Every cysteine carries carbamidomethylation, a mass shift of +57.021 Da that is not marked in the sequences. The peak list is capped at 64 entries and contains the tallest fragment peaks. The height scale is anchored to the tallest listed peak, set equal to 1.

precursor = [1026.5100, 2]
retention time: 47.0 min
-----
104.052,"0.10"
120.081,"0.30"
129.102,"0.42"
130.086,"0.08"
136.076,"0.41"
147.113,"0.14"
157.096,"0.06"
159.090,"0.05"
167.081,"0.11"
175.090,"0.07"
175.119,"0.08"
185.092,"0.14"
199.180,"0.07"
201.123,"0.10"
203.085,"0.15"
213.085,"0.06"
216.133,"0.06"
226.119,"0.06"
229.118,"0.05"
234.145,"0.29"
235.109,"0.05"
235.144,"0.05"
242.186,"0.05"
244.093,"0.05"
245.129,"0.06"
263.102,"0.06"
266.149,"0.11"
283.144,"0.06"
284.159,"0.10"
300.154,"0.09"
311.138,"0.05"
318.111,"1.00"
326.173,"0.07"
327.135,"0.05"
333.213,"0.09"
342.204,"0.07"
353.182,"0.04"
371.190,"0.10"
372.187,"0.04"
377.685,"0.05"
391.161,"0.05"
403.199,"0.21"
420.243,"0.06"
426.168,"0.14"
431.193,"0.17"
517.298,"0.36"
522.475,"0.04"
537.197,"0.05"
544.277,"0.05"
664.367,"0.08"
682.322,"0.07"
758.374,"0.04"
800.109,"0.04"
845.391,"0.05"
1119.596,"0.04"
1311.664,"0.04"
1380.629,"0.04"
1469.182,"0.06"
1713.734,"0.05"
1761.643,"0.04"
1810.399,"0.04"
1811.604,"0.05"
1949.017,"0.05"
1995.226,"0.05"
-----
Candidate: MADLIKQDFYYFPSVSK (very high, 99%)
Calculated monoisotopic mass: 2051.0074 Da
Observed mass: 2051.005 Da
Assigned peaks: 318.111 b3, 129.102 y1-H2O, 136.076 Imm-Y, 517.298 y5, 120.081 Imm-F, 234.145 y2, 403.199 a4, 431.193 b4, 203.085 b2, 147.113 y1, 185.092 int PS, 426.168 int DFY, 167.081 int PS-H2O, 266.149 int PSV-H2O, 371.190 int PSVS, 284.159 int PSV, 201.123 int DL-CO, 104.052 Imm-M, 333.213 y3, 300.154 int ADL, 130.086 y1-NH3, 664.367 y6, 175.090 a2, 342.204 int DLI, 216.133 y2-H2O, 420.243 y4, 283.144 int FY-CO, 263.102 int DF, 245.129 int FP, 157.096 int PS-CO, 244.093 int QD, 391.161 int QDF, 311.138 int FY, 229.118 int DL, 327.135 int YY, 544.277 b5, 242.186 int IK, 235.109 int DF-CO, 372.187 int KQD

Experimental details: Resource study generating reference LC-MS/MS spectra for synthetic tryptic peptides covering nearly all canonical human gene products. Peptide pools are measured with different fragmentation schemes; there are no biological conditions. Sample conditions: run type: standard. Frag. method: HCD. The peptides are synthetic standards.